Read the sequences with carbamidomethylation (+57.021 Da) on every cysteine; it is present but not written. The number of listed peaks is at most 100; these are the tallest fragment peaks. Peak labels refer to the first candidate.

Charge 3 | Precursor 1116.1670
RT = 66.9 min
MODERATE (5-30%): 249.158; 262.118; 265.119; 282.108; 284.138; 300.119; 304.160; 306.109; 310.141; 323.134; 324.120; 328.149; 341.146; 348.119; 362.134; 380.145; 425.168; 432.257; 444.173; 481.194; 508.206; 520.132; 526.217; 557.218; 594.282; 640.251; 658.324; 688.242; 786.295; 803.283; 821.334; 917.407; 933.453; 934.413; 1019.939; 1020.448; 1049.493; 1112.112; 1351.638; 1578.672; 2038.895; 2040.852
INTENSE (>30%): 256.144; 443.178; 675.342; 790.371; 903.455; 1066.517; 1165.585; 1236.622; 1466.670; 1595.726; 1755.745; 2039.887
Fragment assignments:
| m/z | ion |
|---|---|
| 304.160 | y2 |
| 432.257 | y3 |
| 675.342 | y5 |
| 790.371 | y6 |
| 903.455 | y7 |
| 1066.517 | y8 |
| 1165.585 | y9 |
| 1236.622 | y10 |
| 1351.638 | y11 |
| 1466.670 | y12 |
| 1595.726 | y13 |
| 1755.745 | y14 |
| 2038.895 | y16 |
| 1019.939 | y16++ |
| 341.146 | b3 |
| 557.218 | b5 |
| 821.334 | b7 |
| 934.413 | b8 |
| 658.324 | y5-NH3 |
| 1049.493 | y8-NH3 |
| 1578.672 | y13-NH3 |
| 323.134 | b3-H2O |
| 324.120 | b3-NH3 |
| 425.168 | b4-NH3 |
| 640.251 | b6-H2O |
| 256.144 | PW-CO internal |
| 262.118 | FN internal |
| 265.119 | TY internal |
| 284.138 | PW internal |
| 310.141 | PET-H2O internal |
| 328.149 | PET internal |
| 362.134 | DTY-H2O internal |
| 380.145 | DTY internal |
| 443.178 | PETD internal |
| 444.173 | PWC internal |
| 481.194 | TDTY internal |
| 520.132 | CEDD internal |
| 688.242 | PWCED internal |
| 2039.887 | y16 13C |
Putative IDs:
  NPETDTYILFNPWCEDDAVYLDNEKER, 99%
Calculated mass: 3345.4772 Da
Error: +0.6 ppm
Share of listed intensity explained: 85%
Neutral mass: 3345.479 Da
Stretches of unproven order: N1-E3, T4-D5, T6-Y7, L9-N11, P12-W13, N23-E24, E26-R27

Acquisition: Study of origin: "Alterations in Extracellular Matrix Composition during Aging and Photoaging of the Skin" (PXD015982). This sample is of Homo sapiens origin. Recorded for this sample: material: skin, forearm (sun-exposed); extract: cellular fraction (NaCl/CHAPS). Proteolysis: trypsin. The instrument used was LTQ Orbitrap Velos.